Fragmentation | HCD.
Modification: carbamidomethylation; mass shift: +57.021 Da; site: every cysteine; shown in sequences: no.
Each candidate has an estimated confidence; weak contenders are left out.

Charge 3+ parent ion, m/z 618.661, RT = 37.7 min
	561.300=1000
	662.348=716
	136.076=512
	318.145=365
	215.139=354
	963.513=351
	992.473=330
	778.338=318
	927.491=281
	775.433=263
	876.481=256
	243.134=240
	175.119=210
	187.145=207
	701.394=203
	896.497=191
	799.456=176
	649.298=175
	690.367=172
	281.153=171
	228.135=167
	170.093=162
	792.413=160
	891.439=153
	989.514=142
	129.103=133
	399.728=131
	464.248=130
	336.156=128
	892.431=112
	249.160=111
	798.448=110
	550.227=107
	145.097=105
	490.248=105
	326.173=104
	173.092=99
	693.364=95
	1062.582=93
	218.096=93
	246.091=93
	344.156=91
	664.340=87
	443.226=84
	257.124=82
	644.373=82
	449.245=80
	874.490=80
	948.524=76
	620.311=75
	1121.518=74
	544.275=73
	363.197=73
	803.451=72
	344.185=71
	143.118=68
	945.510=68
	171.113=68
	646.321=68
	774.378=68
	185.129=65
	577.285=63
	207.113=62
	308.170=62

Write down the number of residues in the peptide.
18 residues.

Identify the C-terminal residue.
Arginine (R)

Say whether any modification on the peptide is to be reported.
No.

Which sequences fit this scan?
* ATYLSGAQVSTITPTSTR: confident

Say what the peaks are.
Imm-Y 136.08
a2 145.10
b2 173.09
y1 175.12
int(TI-28) 187.15
int(TI) 215.14
int(QV) 228.14
int(GAQ) 257.12
y5^2+ 281.15
b3-18 318.15
b3 336.16
int(SGAQ) 344.16
y3 363.20
b4 449.25
y4 464.25
y5-17 544.28
y5 561.30
b7-18 646.32
y6 662.35
b8-18 774.38
y7 775.43
y8 876.48
p^2+ 927.49
y9-18 945.51
y9 963.51
y10 1062.58

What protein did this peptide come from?
Prolow-density lipoprotein receptor-related protein 1 (LRP1, Q07954), residues 211 to 228.

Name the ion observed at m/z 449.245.
You are looking at b4 at m/z 449.245, which corresponds to the first 4 residues (ATYL), charge 1+.